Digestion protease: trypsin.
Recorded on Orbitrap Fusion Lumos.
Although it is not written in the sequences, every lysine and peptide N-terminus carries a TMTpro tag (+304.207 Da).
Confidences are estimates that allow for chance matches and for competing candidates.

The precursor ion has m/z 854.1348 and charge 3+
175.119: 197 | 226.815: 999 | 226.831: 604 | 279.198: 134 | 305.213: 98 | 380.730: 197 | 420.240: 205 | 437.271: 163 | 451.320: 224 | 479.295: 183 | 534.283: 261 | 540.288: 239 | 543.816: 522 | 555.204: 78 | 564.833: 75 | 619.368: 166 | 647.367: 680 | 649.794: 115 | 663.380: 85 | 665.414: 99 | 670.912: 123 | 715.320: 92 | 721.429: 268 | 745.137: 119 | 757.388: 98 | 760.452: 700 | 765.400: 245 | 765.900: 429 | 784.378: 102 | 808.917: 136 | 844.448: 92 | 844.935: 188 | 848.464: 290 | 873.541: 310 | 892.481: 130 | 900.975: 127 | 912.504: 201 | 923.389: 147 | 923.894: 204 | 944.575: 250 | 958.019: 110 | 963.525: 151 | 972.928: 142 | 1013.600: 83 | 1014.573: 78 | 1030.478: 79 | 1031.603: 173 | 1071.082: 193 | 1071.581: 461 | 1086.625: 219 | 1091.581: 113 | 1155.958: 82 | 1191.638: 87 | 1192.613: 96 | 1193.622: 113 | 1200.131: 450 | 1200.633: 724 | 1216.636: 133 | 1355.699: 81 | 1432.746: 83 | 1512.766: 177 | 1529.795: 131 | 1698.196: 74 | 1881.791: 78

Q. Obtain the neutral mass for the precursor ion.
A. Result 2559.383 Da; calc: (m/z − 1.00728) × 3.

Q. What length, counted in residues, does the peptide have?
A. Length: 21 residues.

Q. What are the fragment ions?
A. 175.119 y1, 279.198 y4^2, 305.213 intact tag, 420.240 b1, 479.295 y8^2, 534.283 b2, 543.816 y9^2, 619.368 a3, 647.367 b3, 760.452 b4, 765.400 y14^2, 765.900 y14^2 iso1, 808.917 y15^2, 848.464 prec-17^3, 873.541 b5, 900.975 y17^2, 944.575 b6, 1013.600 b7-18, 1014.573 b7-17, 1031.603 b7, 1071.082 y20^2, 1071.581 y20^2 iso1, 1086.625 y9, 1432.746 y13, 1512.766 y14-17, 1529.795 y14

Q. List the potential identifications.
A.
- DNLLLASPGSSDEALSEILRR | 99%

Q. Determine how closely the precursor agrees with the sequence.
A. The error is -0.1 ppm, given a calculated m/z of 854.1349.

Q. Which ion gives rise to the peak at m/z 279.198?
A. It is y4^2 at m/z 279.198: the last 4 residues (ILRR), charge 2+.

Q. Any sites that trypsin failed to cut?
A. 1 in total, after R20.